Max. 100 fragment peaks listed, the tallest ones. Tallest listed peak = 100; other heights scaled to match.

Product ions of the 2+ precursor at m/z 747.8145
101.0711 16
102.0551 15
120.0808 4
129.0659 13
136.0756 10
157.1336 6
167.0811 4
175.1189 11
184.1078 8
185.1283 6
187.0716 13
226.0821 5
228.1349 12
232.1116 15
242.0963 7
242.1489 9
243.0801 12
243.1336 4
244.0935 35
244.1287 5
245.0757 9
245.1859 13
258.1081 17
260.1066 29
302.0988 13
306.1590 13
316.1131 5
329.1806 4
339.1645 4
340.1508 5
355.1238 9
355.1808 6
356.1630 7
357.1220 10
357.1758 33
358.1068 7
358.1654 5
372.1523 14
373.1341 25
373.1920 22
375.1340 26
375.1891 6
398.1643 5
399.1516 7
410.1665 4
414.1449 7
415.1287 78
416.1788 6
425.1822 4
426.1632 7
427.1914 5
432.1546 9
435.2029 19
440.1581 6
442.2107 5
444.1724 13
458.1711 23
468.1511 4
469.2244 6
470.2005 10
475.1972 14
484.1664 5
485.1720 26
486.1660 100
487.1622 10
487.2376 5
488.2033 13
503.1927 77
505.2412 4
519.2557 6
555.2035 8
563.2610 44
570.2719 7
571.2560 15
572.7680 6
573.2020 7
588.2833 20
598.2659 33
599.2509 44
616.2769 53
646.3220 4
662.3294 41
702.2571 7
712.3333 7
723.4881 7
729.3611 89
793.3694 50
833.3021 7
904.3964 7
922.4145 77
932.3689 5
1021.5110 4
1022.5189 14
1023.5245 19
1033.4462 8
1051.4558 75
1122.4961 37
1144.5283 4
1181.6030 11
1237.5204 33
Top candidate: AGEDAEEMVQEMR, 0.99
Modified residues: none; Molecular formula: C58H95N17O25S2; Calculated mass: 1493.6126 Da; Precursor error: +1.2 ppm; Order not shown by the fragments: A1-G2
Labelled peaks: {"101.0711": "a2", "102.0551": "imm E", "129.0659": "b2", "175.1189": "y1", "258.1081": "b3", "302.0988": "int(GED)", "306.1590": "y2", "316.1131": "int(EDA)", "339.1645": "int(VQE-18)", "355.1238": "b4-18", "357.1758": "int(VQE)", "373.1341": "b4", "416.1788": "a5", "426.1632": "b5-18", "435.2029": "y3", "444.1724": "b5", "555.2035": "b6-18", "563.2610": "y4", "662.3294": "y5", "702.2571": "b7", "793.3694": "y6", "833.3021": "b8", "904.3964": "y7-18", "922.4145": "y7", "932.3689": "b9", "1033.4462": "y8-18", "1051.4558": "y8", "1122.4961": "y9", "1237.5204": "y10"}

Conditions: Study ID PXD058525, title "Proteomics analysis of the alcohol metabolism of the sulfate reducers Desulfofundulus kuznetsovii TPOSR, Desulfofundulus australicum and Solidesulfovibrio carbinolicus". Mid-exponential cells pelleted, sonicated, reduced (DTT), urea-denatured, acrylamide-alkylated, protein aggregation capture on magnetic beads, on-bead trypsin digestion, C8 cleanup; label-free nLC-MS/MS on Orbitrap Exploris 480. Sample details: organism: Desulfofundulus kuznetsovii; strain: TPOSR; material: cells; genotype: wild type; treatment: electron donor: lactate (control); dose: 20 mM; time: mid-exponential phase; setting: 55 °C. Proteolysis was carried out with trypsin. Data were collected with HCD fragmentation on Orbitrap Exploris 480.